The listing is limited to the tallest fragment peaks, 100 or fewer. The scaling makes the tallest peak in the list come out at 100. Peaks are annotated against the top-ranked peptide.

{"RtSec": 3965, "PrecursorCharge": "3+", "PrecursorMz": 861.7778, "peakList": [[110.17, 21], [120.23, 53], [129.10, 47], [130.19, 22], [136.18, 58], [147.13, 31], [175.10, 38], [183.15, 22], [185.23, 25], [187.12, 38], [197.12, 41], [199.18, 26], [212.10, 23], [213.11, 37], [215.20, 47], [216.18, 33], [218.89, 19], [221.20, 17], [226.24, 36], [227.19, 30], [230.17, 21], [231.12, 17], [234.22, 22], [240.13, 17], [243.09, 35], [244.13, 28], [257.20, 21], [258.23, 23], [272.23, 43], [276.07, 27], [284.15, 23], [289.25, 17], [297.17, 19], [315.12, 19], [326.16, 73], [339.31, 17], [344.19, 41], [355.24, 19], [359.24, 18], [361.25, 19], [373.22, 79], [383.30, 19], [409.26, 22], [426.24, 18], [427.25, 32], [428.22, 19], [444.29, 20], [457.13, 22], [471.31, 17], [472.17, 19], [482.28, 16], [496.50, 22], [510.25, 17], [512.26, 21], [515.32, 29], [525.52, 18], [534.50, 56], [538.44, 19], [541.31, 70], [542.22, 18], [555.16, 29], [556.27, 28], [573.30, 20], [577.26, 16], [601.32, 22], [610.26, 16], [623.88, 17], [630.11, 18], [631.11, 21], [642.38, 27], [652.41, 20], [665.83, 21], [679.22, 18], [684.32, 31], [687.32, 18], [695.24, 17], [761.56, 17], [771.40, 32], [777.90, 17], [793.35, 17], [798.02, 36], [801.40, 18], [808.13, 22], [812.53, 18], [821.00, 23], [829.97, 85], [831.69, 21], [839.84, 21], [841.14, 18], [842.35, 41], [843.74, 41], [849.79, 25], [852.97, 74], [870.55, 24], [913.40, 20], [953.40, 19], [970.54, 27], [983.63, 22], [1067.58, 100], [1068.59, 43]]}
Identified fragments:
y1	147.13
y2	276.07
y3	373.22
y4	444.29
y5	541.31
y6	642.38
y7	771.40
y8	842.35
y9	970.54
y10	1067.58
y10^2+	534.50
y15^2+	821.00
b2	215.20
b3	344.19
b6	687.32
y1-18	129.10
y3-18	355.24
y4-18	426.24
b2-18	197.12
b3-18	326.16
a2	187.12
F immonium	120.23
y5 13C	542.22
y10 13C	1068.59
First choice: ITELTEQKPEVTFPQAETPAPEK, probability 0.99
Mods: none
Molecular formula: C115H183N27O40
Theoretical neutral mass: 2582.3116 Da
Precursor mass error: +0.0 ppm
Bond coverage: 14 of 22
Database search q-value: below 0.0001
Precursor neutral mass: 2582.312 Da

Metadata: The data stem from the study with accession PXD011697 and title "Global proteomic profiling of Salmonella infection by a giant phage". Source organism: Salmonella phage SPN3US. The sample: material: cells; medium: M9CA medium with glucose. Proteins were proteolysed with trypsin. Data were collected on Orbitrap Fusion Lumos. Fragment m/z values are accurate only to about 0.5.